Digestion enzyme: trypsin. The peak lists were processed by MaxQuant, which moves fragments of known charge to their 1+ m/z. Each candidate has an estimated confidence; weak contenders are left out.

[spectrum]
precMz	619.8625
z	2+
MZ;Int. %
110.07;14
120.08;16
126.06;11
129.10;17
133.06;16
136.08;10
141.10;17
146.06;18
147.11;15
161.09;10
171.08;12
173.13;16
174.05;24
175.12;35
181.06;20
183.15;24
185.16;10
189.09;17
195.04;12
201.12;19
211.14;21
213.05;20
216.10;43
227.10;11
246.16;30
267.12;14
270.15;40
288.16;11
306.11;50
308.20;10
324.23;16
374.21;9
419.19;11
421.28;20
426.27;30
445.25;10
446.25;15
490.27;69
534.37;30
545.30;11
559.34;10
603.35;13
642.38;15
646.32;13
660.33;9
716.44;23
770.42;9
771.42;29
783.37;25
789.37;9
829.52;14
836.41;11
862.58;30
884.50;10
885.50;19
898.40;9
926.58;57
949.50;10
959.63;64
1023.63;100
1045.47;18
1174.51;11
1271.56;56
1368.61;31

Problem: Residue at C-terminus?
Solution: Lysine (K)

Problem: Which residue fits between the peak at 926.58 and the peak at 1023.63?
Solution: Gap of 97.05 observed, consistent with residue mass 97.05 for proline (P).

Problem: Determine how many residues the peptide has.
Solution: 11 residues in total.

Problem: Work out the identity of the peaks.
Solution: 1023.63 -> y9, 490.27 -> y4, 959.63 -> y9-CH4SO, 926.58 -> y8, 216.10 -> b2, 426.27 -> y4-CH4SO, 862.58 -> y8-CH4SO, 534.37 -> int PPLLI, 716.44 -> y6, 421.28 -> int PPLL, 129.10 -> y1-H2O, 324.23 -> int PLL, 147.11 -> y1, 829.52 -> y7, 603.35 -> y5, 308.20 -> int PPL

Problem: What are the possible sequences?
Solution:
  SQPPLLIPM(+15.99)VK	99%

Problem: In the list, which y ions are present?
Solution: y1, y4, y5, y6, y7, y8 and y9.

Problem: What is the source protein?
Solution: Trehalase (LOC118280632, A0A9R0ERY3, Spodoptera frugiperda), residues 222 to 232; number of other genes with the same peptide: 2.

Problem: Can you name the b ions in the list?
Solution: b2.